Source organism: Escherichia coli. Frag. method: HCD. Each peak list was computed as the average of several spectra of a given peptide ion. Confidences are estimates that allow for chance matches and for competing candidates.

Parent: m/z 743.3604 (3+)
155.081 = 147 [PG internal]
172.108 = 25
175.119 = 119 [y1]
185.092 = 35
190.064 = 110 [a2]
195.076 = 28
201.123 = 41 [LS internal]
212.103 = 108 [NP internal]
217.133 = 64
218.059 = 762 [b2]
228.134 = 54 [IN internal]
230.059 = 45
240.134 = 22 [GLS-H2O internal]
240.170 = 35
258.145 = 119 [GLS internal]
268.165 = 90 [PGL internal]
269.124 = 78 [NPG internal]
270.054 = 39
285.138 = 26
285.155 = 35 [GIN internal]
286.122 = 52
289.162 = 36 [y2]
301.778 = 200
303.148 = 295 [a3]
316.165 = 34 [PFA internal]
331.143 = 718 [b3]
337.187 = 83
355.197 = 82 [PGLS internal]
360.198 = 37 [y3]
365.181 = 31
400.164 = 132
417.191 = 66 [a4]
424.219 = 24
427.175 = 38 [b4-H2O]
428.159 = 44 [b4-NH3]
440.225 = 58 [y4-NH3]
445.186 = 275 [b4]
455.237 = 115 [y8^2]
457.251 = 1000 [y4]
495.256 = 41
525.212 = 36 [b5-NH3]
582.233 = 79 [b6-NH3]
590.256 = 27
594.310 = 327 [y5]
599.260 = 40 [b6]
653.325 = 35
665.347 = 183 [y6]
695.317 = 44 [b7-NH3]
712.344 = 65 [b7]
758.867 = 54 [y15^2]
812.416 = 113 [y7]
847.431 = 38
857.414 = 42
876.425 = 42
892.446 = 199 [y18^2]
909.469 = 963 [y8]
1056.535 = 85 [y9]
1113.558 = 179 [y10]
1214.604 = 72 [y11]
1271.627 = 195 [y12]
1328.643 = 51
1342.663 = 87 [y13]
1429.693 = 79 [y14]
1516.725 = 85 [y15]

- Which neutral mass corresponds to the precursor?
  Using (m/z − 1.00728) × 3, the mass is 2227.059 Da.

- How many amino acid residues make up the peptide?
  It contains 22 residues.

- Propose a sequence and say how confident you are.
  C[Carbamidomethyl]GINPGLSSAGTGFPFAHPANR
Match probability: 99%

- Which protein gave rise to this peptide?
  G/U mismatch-specific DNA glycosylase (mug, P0A9H1), residues 15 to 36.

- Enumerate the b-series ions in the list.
  b2, b3, b4, b6 and b7.